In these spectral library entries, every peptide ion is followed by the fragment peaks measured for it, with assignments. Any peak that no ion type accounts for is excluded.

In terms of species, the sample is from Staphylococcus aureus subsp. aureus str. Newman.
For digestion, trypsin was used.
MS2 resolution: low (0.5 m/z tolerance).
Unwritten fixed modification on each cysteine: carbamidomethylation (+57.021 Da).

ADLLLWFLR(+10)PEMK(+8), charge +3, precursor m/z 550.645
mz[187.0]=2 = b2
mz[286.2]=2 = y2
mz[300.2]=6 = b3
mz[385.3]=2 = a4
mz[395.3]=6 = b4-H2O
mz[396.2]=1 = b4-H2O isotope
mz[413.3]=6 = b4
mz[414.4]=1 = b4 isotope
mz[469.7]=4 = y7(2+)
mz[488.7]=15 = y11(3+)
mz[512.3]=5 = y4
mz[526.3]=6 = b5
mz[562.8]=24 = y8(2+)
mz[570.0]=5 = b9(2+)
mz[619.5]=100 = y9(2+)
mz[676.1]=59 = y10(2+)
mz[712.5]=1 = b6
mz[732.7]=84 = y11(2+)
mz[790.3]=9 = y12(2+)
How sure: 99%

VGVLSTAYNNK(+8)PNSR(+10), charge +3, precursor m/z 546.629
mz[256.1]=12 = b3
mz[341.3]=6 = a4
mz[438.3]=2 = b5-H2O
mz[483.4]=5 = y4
mz[505.6]=10 = y8(2+)
mz[591.9]=26 = y10(2+)
mz[635.4]=100 = y11(2+)
mz[692.0]=90 = y12(2+)
mz[741.5]=26 = y13(2+)
mz[770.0]=42 = y14(2+)
How sure: 99%